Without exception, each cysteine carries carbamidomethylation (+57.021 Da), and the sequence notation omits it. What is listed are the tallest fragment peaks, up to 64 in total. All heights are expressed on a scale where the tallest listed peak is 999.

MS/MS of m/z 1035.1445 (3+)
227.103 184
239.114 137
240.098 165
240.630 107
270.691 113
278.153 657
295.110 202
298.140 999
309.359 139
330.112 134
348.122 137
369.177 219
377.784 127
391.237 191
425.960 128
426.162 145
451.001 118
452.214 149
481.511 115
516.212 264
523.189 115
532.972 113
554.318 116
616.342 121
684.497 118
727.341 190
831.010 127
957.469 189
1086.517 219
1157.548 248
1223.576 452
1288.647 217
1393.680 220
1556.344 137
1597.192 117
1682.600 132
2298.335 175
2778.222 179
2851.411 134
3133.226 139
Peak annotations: 298.140 (b3); 278.153 (y2); 1223.576 (y10); 516.212 (b5); 1393.680 (y12); 1086.517 (y9); 369.177 (b4); 295.110 (M(+15.99)F internal); 391.237 (y3); 727.341 (b7-CH4SO); 957.469 (y8); 227.103 (PE internal); 452.214 (b5-CH4SO); 348.122 (EAM(+15.99) internal); 330.112 (EAM(+15.99)-H2O internal)
Best candidate: APEAM(+15.99)FQPSFLGMESAGIHETTYNSIMK
Confidence in the match: 0.80
Alternatives: APEAMFQPSFLGM(+15.99)ESAGIHETTYNSIMK (0.05)
The doubt is over which residue is modified.
Observed mass: 3102.412 Da

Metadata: The peptides result from digestion with trypsin. Measurements were performed with Q Exactive as the instrument.